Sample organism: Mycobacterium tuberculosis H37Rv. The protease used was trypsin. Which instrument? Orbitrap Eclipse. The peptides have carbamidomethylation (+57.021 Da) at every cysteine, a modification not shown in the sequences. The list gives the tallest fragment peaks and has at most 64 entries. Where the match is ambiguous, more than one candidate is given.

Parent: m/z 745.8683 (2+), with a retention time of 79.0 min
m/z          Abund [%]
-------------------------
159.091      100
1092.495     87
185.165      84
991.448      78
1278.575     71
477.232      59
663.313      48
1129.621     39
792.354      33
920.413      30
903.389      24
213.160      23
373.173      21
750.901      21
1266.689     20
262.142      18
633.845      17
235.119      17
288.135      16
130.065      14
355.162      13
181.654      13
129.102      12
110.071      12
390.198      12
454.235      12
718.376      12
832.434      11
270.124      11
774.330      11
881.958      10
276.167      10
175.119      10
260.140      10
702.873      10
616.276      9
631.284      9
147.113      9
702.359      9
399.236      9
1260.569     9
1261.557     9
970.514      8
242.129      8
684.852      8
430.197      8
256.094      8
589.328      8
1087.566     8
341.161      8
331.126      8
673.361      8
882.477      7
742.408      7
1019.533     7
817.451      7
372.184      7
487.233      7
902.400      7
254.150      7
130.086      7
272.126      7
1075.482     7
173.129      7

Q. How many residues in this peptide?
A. Length: 12 residues.

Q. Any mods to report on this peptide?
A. Modifications to report: none.

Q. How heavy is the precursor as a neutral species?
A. 1489.722 Da, calculated as (m/z − 1.00728) × 2.

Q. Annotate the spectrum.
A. W immonium at 159.091, y9 at 1092.495, a2 at 185.165, y8 at 991.448, y10 at 1278.575, y4 at 477.232, y5 at 663.313, y6 at 792.354, y7 at 920.413, y7-NH3 at 903.389, b2 at 213.160, y3-NH3 at 373.173, y2 at 262.142, WT internal at 288.135, y1-H2O at 129.102, y3 at 390.198, WT-H2O internal at 270.124, WT-CO internal at 260.140, y10-NH3++ at 631.284, y1 at 147.113, b3 at 399.236, y10-H2O at 1260.569, y10-NH3 at 1261.557, TAQE internal at 430.197, SQD internal at 331.126, WTAQ internal at 487.233, y7-H2O at 902.400, y1-NH3 at 130.086

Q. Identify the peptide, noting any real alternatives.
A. {"VIWTAQEWSQDK": "99%"}

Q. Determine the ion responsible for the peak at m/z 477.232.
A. The peak at m/z 477.232 is the ion y4, which here means the last 4 residues (SQDK), charge 1+.

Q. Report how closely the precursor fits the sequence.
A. The theoretical value, m/z 745.8673, yields a relative error of +1.3 ppm.

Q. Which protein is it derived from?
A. Manganese transport regulator (ideR_2, A0A045JFF4), residues 20 to 31.

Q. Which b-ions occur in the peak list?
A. b2 and b3.